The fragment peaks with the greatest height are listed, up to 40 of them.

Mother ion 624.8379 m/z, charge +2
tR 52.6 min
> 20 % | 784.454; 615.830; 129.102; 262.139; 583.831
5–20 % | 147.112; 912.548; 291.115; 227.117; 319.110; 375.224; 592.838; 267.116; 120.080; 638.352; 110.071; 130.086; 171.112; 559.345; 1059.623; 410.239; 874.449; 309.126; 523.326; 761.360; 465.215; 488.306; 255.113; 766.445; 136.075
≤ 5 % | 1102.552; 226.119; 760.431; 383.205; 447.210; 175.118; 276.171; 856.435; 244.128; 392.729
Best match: [Acetyl]-M[Oxidation]FKPQALLDK
Confidence: 0.99
Precursor mass error: +2.3 ppm
Backbone bonds with an ion: 8 of 9
Source protein: Fermitin family homolog 2 (FERMT2, Q96AC1)
Location: 236-245
Residues the ladder does not order: P4-Q5
Marked peaks:
y7 784.454
p-H2O++ 615.830
y1-H2O 129.102
y2 262.139
y1 147.112
y8 912.548
b2-H2O 319.110
y3 375.224
p-CH4SO++ 592.838
Imm-F 120.080
int PQALLD 638.352
y1-NH3 130.086
y5 559.345
y9 1059.623
int PQAL 410.239
b7 874.449
a2 309.126
int PQALL 523.326
b6 761.360
b3 465.215
y4 488.306
y7-H2O 766.445
b9 1102.552
int PQ 226.119
b3-H2O 447.210
int FK 276.171
b7-H2O 856.435
y2-H2O 244.128
y7++ 392.729

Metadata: The sample is from Homo sapiens. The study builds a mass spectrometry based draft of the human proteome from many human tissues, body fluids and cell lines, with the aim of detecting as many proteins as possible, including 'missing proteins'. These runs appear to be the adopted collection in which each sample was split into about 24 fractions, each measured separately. Enzymatic digestion was performed using trypsin. Method used for fragmentation: HCD.